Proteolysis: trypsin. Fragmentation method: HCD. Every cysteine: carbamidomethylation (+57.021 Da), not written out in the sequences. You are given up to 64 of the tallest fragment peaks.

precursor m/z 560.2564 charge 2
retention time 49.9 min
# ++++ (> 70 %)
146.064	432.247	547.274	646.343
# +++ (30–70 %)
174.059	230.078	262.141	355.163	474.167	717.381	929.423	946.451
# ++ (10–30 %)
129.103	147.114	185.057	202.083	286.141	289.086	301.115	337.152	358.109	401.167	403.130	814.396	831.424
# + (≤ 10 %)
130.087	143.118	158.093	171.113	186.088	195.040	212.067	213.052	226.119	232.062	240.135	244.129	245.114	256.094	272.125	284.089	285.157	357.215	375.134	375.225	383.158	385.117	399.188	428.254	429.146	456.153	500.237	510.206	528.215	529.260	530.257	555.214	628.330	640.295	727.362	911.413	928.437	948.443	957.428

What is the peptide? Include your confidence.
[Acetyl]-MDNAVDGLDK
Assignment confidence: confident, 99%

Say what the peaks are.
y1-H2O+ (129.103), y1-NH3+ (130.087), int. AV-CO (143.118), a1+ (146.064), y1+ (147.114), int. NA-CO (158.093), int. AV (171.113), b1+ (174.059), int. NA (186.088), int. DN-CO (202.083), int. DN (230.078), y2-H2O+ (244.129), y2-NH3+ (245.114), y2+ (262.141), int. VDG (272.125), int. NAV (285.157), int. AVD (286.141), b2+ (289.086), int. DNA (301.115), y3-H2O+ (357.215), a3+ (375.134), y3+ (375.225), b3-H2O+ (385.117), int. DGLD (401.167), b3+ (403.130), y4+ (432.247), b4-H2O+ (456.153), b4+ (474.167), y5-H2O+ (529.260), y5+ (547.274), y6-H2O+ (628.330), y6+ (646.343), y7+ (717.381), y8-NH3+ (814.396), y8+ (831.424), y9-H2O+ (928.437), y9-NH3+ (929.423), y9+ (946.451)

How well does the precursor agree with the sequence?
Theoretical m/z 560.2530; mass error +6.1 ppm.